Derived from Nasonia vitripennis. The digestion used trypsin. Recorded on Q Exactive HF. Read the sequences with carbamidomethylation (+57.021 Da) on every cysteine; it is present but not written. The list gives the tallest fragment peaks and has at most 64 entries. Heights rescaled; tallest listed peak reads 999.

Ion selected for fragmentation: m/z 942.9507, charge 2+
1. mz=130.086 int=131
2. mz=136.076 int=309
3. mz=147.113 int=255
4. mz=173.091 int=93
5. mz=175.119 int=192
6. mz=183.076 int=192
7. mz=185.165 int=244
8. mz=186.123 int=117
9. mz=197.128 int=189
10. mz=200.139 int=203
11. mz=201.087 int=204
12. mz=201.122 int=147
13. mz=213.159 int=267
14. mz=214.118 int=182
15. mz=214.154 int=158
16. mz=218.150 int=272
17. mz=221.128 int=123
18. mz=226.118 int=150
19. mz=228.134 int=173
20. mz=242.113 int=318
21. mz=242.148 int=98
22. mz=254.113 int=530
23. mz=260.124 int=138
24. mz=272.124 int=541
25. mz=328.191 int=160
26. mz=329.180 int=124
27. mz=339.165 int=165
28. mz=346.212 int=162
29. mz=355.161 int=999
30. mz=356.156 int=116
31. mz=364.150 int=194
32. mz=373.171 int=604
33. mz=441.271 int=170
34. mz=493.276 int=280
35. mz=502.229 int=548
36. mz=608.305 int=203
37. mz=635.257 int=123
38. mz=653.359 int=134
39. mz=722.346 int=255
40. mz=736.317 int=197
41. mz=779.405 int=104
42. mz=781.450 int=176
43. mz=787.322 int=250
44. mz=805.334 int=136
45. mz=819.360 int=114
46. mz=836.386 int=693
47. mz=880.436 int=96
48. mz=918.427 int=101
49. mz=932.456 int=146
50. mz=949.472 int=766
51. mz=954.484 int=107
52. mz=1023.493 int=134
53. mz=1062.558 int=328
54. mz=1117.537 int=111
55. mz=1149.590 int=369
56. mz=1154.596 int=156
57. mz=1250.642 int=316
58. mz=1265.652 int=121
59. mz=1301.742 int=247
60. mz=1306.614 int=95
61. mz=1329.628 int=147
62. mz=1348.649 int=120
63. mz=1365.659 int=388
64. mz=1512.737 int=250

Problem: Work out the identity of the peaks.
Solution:
147.113  y1
218.150  y2
346.212  y3
493.276  y4
608.305  y5
722.346  y6
836.386  y7
949.472  y8
1062.558  y9
1149.590  y10
1250.642  y11
1365.659  y12
1512.737  y13
201.087  b2
272.124  b3
373.171  b4
736.317  b7
130.086  y1-NH3
200.139  y2-H2O
201.122  y2-NH3
329.180  y3-NH3
819.360  y7-NH3
932.456  y8-NH3
1348.649  y12-NH3
183.076  b2-H2O
254.113  b3-H2O
355.161  b4-H2O
502.229  b5-H2O
805.334  b8-H2O
918.427  b9-H2O
173.091  a2
228.134  internal-LN
242.113  internal-SAT-H2O
260.124  internal-SAT
364.150  internal-TFD

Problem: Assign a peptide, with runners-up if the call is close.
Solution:
1) [Acetyl]-ASATFDTSLLNNDFQAK 0.99

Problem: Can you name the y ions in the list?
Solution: y1, y2, y3, y4, y5, y6, y7, y8, y9, y10, y11, y12 and y13.

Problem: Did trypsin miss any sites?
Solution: Count: 0.

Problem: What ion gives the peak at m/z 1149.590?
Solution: m/z 1149.590 = y10; the last 10 residues (SLLNNDFQAK), charge 1+.